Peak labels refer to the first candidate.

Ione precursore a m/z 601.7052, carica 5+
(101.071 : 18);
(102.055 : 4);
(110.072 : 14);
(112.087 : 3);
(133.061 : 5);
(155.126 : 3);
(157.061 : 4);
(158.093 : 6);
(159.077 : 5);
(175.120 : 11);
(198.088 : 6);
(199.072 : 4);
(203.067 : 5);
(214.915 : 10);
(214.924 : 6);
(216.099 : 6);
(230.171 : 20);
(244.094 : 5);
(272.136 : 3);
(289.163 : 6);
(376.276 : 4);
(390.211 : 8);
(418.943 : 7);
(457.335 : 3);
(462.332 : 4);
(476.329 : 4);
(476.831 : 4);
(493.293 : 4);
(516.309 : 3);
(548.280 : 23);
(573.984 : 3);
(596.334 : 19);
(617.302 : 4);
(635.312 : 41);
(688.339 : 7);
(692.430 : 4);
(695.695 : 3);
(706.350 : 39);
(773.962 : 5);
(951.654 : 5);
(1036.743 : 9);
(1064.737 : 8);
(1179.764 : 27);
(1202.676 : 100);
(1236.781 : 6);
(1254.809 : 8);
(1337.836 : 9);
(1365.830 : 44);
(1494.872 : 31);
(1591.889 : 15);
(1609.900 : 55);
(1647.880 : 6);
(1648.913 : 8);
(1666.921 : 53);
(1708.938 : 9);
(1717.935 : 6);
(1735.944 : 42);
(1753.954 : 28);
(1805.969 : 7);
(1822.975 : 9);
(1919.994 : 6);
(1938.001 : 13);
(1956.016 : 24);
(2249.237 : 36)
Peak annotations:
175.120 y1
289.163 y3
390.211 y4
548.280 y6
635.312 y7
706.350 y8
457.335 b2
951.654 b4
476.329 b4++
1064.737 b5
1179.764 b6
1236.781 b7
1365.830 b8
1494.872 b9
1609.900 b10
1666.921 b11
1753.954 b12
1956.016 b14
158.093 y1-NH3
272.136 y3-NH3
617.302 y7-H2O
688.339 y8-H2O
1591.889 b10-H2O
1648.913 b11-H2O
1735.944 b12-H2O
1822.975 b13-H2O
1938.001 b14-H2O
1036.743 a5
1337.836 a8
159.077 AS internal
198.088 QS-H2O internal
203.067 SD internal
216.099 QS internal
244.094 DQ internal
101.071 Imm-Q
102.055 Imm-E
110.072 Imm-H
112.087 Imm-R-NH3
230.171 cleaved tag
First choice: K[+229.1629]VK[+229.1629]HLDGEEDGSSDQSQASGTTGGR (99%)
Molecular formula: C116[13C]8H204N36[15N]2O48; Theoretical neutral mass: 3003.4899 Da; Mass error: -0.1 ppm; Cleavages seen: 17 of 24; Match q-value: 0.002; From protein: Melanoma-associated antigen D2 (MAGED2, Q9UNF1); Protein's organism: Homo sapiens; Measured neutral mass: 3003.490 Da

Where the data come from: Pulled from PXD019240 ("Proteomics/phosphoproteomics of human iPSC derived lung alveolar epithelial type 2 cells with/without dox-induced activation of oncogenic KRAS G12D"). Taxon: Homo sapiens. Sample conditions: strain: iPSC line with NKX2-1 GFP and SFTPC tdTomato reporters; material: iPSC-derived alveolar epithelial type 2 cells; genotype: doxycycline-inducible KRAS G12D in AAVS1; extract: whole proteome; tmt mix: doxycycline vs vehicle. The protein sample was treated with trypsin for digestion. Spectrometer: Q Exactive HF-X. Processing: isotope clusters collapsed and converted to charge 1; other peaks left as measured.